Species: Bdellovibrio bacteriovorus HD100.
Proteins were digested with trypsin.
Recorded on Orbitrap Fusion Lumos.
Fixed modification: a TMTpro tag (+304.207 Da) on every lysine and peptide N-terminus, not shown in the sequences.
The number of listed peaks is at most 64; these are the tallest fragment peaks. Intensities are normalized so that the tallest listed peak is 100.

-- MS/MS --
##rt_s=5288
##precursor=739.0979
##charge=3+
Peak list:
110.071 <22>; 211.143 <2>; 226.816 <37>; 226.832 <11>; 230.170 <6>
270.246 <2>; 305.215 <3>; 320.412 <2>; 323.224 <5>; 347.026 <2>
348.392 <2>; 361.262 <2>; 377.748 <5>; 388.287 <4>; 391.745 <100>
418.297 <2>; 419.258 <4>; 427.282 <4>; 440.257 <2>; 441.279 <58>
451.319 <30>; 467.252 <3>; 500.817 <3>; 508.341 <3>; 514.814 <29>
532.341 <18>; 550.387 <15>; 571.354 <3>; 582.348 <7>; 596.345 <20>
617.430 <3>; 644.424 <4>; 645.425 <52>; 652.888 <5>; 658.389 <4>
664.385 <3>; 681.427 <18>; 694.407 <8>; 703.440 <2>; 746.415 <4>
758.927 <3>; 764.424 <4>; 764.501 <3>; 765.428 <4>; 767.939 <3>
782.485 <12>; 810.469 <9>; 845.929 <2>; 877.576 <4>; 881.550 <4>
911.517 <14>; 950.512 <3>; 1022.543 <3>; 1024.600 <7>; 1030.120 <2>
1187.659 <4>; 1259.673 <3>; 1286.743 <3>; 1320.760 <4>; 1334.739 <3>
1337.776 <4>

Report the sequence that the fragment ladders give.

A neutral mass of 2214.272 Da follows from the precursor at m/z 739.0979 with charge 3+.

y series (read from the C-terminus; start 19.018, water plus a proton):
y1 451.319: +432.301 = K(+304.21)
y2 550.387: +99.068 = V
y3 681.427: +131.040 = M
y4 810.469: +129.042 = E
y5 911.517: +101.048 = T
y6 1024.600: +113.083 = L/I
y7 1187.659: +163.059 = Y
y8 1334.739: +147.080 = F
What is left from the last y ion to MH+: 880.54 = an unassigned stretch

b ladder, starting at 1.007 for a proton, read from the N-terminus:
b1 419.258: +418.251 = N with the terminal +304.21
b2 532.341: +113.083 = L/I
b3 645.425: +113.084 = L/I
b4 782.485: +137.060 = H
b5 881.550: +99.065 = V

NLIHVFYLTEMVK matches; calculated mass 2214.273 Da. The mass differences alone cannot distinguish L from I.

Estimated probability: 99%
Ion assignments:
  110.071 imm(H)
  305.215 tag ion
  391.745 b4++
  419.258 b1
  441.279 b5++
  451.319 y1
  514.814 b6++
  532.341 b2
  550.387 y2
  596.345 b7++
  617.430 a3
  645.425 b3
  652.888 b8++
  681.427 y3
  694.407 b9-H2O++
  758.927 b10-H2O++
  782.485 b4
  810.469 y4
  881.550 b5
  911.517 y5
  1024.600 y6
  1187.659 y7
  1334.739 y8